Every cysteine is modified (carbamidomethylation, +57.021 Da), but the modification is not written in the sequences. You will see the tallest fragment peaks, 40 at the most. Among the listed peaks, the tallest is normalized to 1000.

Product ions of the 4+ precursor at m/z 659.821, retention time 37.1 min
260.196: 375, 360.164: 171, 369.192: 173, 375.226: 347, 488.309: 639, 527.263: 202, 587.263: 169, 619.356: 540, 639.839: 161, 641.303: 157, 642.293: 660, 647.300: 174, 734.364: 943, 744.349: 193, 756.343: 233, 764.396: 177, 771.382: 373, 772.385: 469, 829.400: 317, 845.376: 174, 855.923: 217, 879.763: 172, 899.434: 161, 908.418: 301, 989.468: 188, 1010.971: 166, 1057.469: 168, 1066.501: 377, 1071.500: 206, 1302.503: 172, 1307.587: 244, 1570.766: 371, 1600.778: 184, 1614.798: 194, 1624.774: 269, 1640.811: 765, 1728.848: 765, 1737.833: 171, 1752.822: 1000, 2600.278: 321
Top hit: KHTFGAELGIDHYTSASSDMIDLK [very likely, 90%]
Molecular formula: C115H178N30O39S
Theoretical neutral mass: 2635.2588 Da
Explained intensity: 51%
Bonds covered: 10 of 23
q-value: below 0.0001
Organism: Flavobacterium johnsoniae
Precursor neutral mass: 2635.255 Da
Order not fixed by the main ion series: K1-E7, G9-T14, L23-K24
Explained peaks: 260.196 y2; 375.226 y3; 488.309 y4; 619.356 y5; 734.364 y6; 1066.501 y10; 1752.822 y16; 771.382 b7; 1570.766 b14; 829.400 b15^2+; 1728.848 b16; 989.468 y18-NH3^2+; 855.923 b16-H2O^2+; 899.434 b17-H2O^2+

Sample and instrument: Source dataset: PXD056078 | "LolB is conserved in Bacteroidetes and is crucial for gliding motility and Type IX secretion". The sample is from Flavobacterium johnsoniae. Cleavage enzyme: trypsin. Recorded on timsTOF Pro.